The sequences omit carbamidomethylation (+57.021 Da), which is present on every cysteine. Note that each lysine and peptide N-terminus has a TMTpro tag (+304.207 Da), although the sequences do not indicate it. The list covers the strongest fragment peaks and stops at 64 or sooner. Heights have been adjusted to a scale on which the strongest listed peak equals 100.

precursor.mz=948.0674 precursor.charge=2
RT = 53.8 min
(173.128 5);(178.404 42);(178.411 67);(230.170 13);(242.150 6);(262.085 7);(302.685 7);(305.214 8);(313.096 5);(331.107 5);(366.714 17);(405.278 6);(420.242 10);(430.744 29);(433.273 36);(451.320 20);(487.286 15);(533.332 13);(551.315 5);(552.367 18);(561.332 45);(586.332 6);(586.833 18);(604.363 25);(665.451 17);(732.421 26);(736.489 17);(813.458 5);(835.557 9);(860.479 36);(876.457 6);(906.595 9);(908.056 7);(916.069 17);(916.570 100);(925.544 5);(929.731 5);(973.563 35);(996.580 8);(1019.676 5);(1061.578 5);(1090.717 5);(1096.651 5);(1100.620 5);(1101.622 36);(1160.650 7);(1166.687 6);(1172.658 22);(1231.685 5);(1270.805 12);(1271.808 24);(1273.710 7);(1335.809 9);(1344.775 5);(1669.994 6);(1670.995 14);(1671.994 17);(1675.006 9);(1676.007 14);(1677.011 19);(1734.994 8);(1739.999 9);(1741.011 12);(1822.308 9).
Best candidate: QQPM[Oxidation]ALAVALTK
Conf.: 99%
Modifications: oxidation on M4
Theoretical neutral mass: 1894.1207 Da
Mass error: -0.2 ppm
Bonds covered: 10 of 11
Species: Homo sapiens
Matched peaks:
(173.128 5) ?;(178.404 42) ?;(178.411 67) ?;(230.170 13) ?;(242.150 6) internal AVA;(262.085 7) ?;(302.685 7) ?;(305.214 8) intact tag;(313.096 5) ?;(331.107 5) ?;(366.714 17) ?;(405.278 6) a1;(420.242 10) ?;(430.744 29) ?;(433.273 36) b1;(451.320 20) y1;(487.286 15) ?;(533.332 13) a2;(551.315 5) ?;(552.367 18) y2;(561.332 45) b2;(586.332 6) ?;(586.833 18) ?;(604.363 25) ?;(665.451 17) y3;(732.421 26) ?;(736.489 17) y4;(813.458 5) ?;(835.557 9) y5;(860.479 36) ?;(876.457 6) b5;(906.595 9) y6;(908.056 7) ?;(916.069 17) precursor-64^2+;(916.570 100) ?;(925.544 5) b6-64;(929.731 5) ?;(973.563 35) ?;(996.580 8) b7-64;(1019.676 5) y7;(1061.578 5) ?;(1090.717 5) y8;(1096.651 5) ?;(1100.620 5) ?;(1101.622 36) ?;(1160.650 7) ?;(1166.687 6) b9-64;(1172.658 22) ?;(1231.685 5) ?;(1270.805 12) y10-64;(1271.808 24) ?;(1273.710 7) ?;(1335.809 9) ?;(1344.775 5) ?;(1669.994 6) ?;(1670.995 14) ?;(1671.994 17) ?;(1675.006 9) ?;(1676.007 14) ?;(1677.011 19) ?;(1734.994 8) ?;(1739.999 9) ?;(1741.011 12) ?;(1822.308 9) ?.

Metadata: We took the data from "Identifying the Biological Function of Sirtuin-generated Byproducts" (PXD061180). This sample is of Homo sapiens origin. Experimental condition: strain: HCT116; material: cell lysate; extract: soluble fraction after 48-58 °C heat gradient; multiplexed treatments: water control, O-acetyl-ADP-ribose, ADP-ribose, nicotinamide, NAD, AMP (1 mM each). Peptides were produced with trypsin as the protease. Fragment spectra were generated by HCD and measured on Orbitrap Fusion Lumos.